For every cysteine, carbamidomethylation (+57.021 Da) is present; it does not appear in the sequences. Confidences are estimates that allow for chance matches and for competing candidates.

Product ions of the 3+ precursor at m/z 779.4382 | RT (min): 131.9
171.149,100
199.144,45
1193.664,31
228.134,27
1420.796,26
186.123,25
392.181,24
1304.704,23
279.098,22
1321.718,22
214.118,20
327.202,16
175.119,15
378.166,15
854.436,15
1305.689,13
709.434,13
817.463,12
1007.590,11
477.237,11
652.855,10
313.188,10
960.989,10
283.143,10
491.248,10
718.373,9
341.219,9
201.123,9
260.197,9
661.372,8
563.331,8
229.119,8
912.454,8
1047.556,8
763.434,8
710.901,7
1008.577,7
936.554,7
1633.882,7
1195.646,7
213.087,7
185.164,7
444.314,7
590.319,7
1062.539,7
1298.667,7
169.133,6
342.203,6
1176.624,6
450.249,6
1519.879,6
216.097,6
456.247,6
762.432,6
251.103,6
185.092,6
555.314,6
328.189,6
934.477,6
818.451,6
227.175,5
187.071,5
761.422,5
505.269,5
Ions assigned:
y2: 260.197
y4: 444.314
y6: 709.434
y8: 936.554
y9: 1007.590
y11: 1193.664
y12: 1321.718
y12^2: 661.372
y13: 1420.796
y13^2: 710.901
y14: 1519.879
y15: 1633.882
y15^2: 817.463
b2: 199.144
b4: 477.237
b5: 590.319
y11-NH3: 1176.624
y12-NH3: 1304.704
y12-NH3^2: 652.855
a2: 171.149
int NV-CO: 186.123
int GE: 187.071
int DL-CO: 201.123
int NV: 214.118
int LI: 227.175
int IN: 228.134
int DL: 229.119
int YD-CO: 251.103
int YD: 279.098
int NVV: 313.188
int INV: 327.202
int LIN: 341.219
int DLI: 342.203
int VYD: 378.166
int YDL: 392.181
int LHQA: 450.249
int DLIN: 456.247
int VYDL: 491.248
int YDLI: 505.269
ID: VVYDLINVVQGEANLHQALIK (0.99)
Error: +1.2 ppm
Explained intensity: 75%
Backbone bonds with an ion: 13 of 20
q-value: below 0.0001
Taxon: Cupriavidus metallidurans
Order taken from the database: Y3-D4, G11-E12, N14-L15, H16-Q17, A18-L19, I20-K21

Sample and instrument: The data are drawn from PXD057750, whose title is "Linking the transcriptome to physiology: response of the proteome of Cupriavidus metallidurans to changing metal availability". Sample origin: Cupriavidus metallidurans CH34. Sample details: medium: Tris-buffered mineral salt medium with sodium gluconate. The peptides come from proteins digested with trypsin. Fragmentation by HCD; spectra measured on Orbitrap Exploris 480.